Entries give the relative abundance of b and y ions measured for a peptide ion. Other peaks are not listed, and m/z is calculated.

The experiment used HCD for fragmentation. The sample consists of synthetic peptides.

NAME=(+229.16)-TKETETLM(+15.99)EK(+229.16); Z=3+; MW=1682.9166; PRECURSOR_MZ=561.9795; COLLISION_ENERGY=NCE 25
294.68 6 (b3++); 326.68 36 (y3++); 345.21 4 (b4++); 376.28 46 (y1); 383.22 27 (y4++);
409.73 11 (b5++); 433.75 17 (y5++); 459.31 10 (b2); 460.25 24 (b6++); 505.32 74 (y2);
516.79 21 (b7++); 548.79 4 (y7++); 588.36 28 (b3); 590.31 12 (b8++); 652.35 100 (y3);
654.83 6 (b9++); 689.40 11 (b4); 765.44 20 (y4); 818.45 31 (b5); 866.49 13 (y5);
919.49 23 (b6); 995.53 4 (y6); 1032.58 15 (b7)

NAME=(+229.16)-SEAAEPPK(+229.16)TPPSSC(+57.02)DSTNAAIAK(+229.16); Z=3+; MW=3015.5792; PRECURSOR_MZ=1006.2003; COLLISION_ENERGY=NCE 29
317.20 9 (b1); 376.28 25 (y1); 446.24 18 (b2); 447.31 34 (y2); 517.28 15 (b3);
560.31 3 (y9++); 560.40 15 (y3); 588.32 24 (b4); 631.43 16 (y4); 634.87 27 (b8++);
685.39 75 (b9++); 702.47 8 (y5); 717.36 100 (b5); 733.92 2 (b10++); 775.89 4 (y13++);
782.44 3 (b11++); 814.41 9 (b6); 816.51 8 (y6); 824.41 49 (y14++); 825.96 7 (b12++);
869.47 4 (b13++); 874.94 3 (y15++); 917.56 5 (y7); 949.49 3 (b14++); 1004.59 27 (y8);
1050.52 4 (b16++); 1053.57 3 (y16++); 1101.04 3 (b17++); 1102.09 9 (y17++); 1119.62 5 (y9);
1150.62 66 (y18++); 1158.06 7 (b18++); 1193.58 7 (b19++); 1215.14 3 (y19++); 1229.10 12 (b20++);
1250.66 5 (y20++); 1268.73 9 (b8); 1279.65 5 (y10); 1285.64 6 (b21++); 1286.18 13 (y21++);
1321.16 4 (b22++); 1350.70 2 (y22++); 1366.68 5 (y11); 1369.77 19 (b9); 1453.72 5 (y12);
1550.77 10 (y13); 1647.82 42 (y14); 1748.87 7 (y15)

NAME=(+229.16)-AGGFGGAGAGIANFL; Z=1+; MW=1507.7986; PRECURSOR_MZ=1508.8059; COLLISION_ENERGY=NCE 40
279.17 6 (y2); 301.21 79 (b1); 358.23 56 (b2); 415.25 100 (b3); 562.32 55 (b4);
619.34 65 (b5); 676.36 91 (b6); 747.40 52 (b7); 804.42 83 (b8); 875.46 47 (b9);
932.48 51 (b10); 1045.56 7 (b11); 1116.60 2 (b12); 1230.64 2 (b13)

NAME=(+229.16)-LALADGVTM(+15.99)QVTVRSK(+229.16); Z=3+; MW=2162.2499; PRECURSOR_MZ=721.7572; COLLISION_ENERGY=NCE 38
343.25 100 (b1); 359.74 17 (y4++); 376.28 33 (y1); 410.27 6 (y5++); 414.29 94 (b2);
459.80 6 (y6++); 463.31 44 (y2); 523.83 17 (y7++); 527.38 56 (b3); 598.41 28 (b4);
619.41 6 (y3); 713.44 72 (b5); 725.92 17 (y11++); 770.46 44 (b6); 819.52 11 (y5);
869.53 28 (b7); 911.01 6 (y15++); 918.59 6 (y6); 970.58 11 (b8); 1046.65 6 (y7)

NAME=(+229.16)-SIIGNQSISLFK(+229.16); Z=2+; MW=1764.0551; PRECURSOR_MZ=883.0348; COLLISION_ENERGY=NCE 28
317.20 45 (b1); 376.28 82 (y1); 430.29 97 (b2); 523.34 63 (y2); 543.37 100 (b3);
600.39 23 (b4); 636.43 20 (y3); 668.40 3 (y10++); 714.43 22 (b5); 723.46 62 (y4);
724.94 2 (y11++); 836.54 16 (y5); 842.49 29 (b6); 923.58 30 (y6); 929.53 18 (b7);
1042.61 19 (b8); 1051.63 9 (y7); 1129.64 10 (b9); 1165.68 8 (y8); 1222.70 36 (y9);
1242.73 10 (b10); 1335.78 19 (y10); 1389.79 9 (b11); 1448.87 5 (y11)

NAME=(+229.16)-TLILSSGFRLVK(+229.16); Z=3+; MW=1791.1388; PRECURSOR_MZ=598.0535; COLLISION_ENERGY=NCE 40
331.22 57 (b1); 372.77 3 (y4++); 376.28 97 (y1); 444.30 78 (b2); 446.30 5 (y5++);
474.81 7 (y6++); 475.34 72 (y2); 518.33 7 (y7++); 557.39 100 (b3); 561.85 14 (y8++);
588.43 67 (y3); 602.87 28 (b9++); 618.39 24 (y9++); 659.41 7 (b10++); 670.47 52 (b4);
674.93 29 (y10++); 708.94 7 (b11++); 731.47 40 (y11++); 757.50 24 (b5); 844.53 12 (b6);
901.56 28 (b7); 948.62 3 (y6); 1035.65 7 (y7); 1048.62 10 (b8); 1122.68 24 (y8);
1235.77 24 (y9); 1348.85 7 (y10)

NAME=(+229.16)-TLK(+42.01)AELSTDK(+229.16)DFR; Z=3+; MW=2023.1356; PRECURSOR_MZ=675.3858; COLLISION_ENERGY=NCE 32
175.12 7 (y1); 307.71 2 (b3++); 322.19 100 (y2); 331.22 5 (b1); 343.23 2 (b4++);
397.74 13 (y4++); 444.30 3 (b2); 505.78 2 (y6++); 549.29 1 (y7++); 605.84 10 (y8++);
614.41 7 (b3); 685.44 5 (b4); 705.87 2 (y10++); 790.93 2 (y11++); 794.47 3 (y4);
814.49 11 (b5); 847.47 3 (y12++); 851.98 88 (b11++); 925.52 4 (b12++); 927.57 2 (b6);
1230.68 4 (b9)

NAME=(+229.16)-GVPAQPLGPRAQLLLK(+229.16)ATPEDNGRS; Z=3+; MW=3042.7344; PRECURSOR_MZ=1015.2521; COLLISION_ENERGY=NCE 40
262.15 3 (y2); 287.19 87 (b1); 319.17 7 (y3); 386.26 83 (b2); 433.22 100 (y4);
483.31 3 (b3); 548.24 15 (y5); 554.35 17 (b4); 601.86 4 (b10++); 682.41 29 (b5);
701.41 3 (b12++); 757.95 3 (b13++); 774.34 16 (y7); 814.50 2 (b14++); 875.39 4 (y8);
892.55 8 (b7); 946.42 7 (y9); 949.57 4 (b8); 1049.67 6 (b16++); 1076.61 2 (y18++);
1085.19 3 (b17++); 1181.67 5 (y20++); 1303.68 2 (y10); 1306.27 4 (b21++); 1329.75 10 (y23++);
1401.82 3 (b12)

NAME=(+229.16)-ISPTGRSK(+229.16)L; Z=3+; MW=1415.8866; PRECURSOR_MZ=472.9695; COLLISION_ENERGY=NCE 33
421.26 50 (b6++); 430.29 100 (b2); 537.83 100 (y8++); 576.39 100 (y3)

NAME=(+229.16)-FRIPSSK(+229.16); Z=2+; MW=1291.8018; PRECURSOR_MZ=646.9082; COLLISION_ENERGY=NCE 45
376.28 19 (y1); 377.24 22 (b1); 463.31 13 (y2); 533.34 52 (b2); 550.34 10 (y3);
646.42 12 (b3); 647.39 100 (y4); 760.48 11 (y5); 917.54 6 (b6)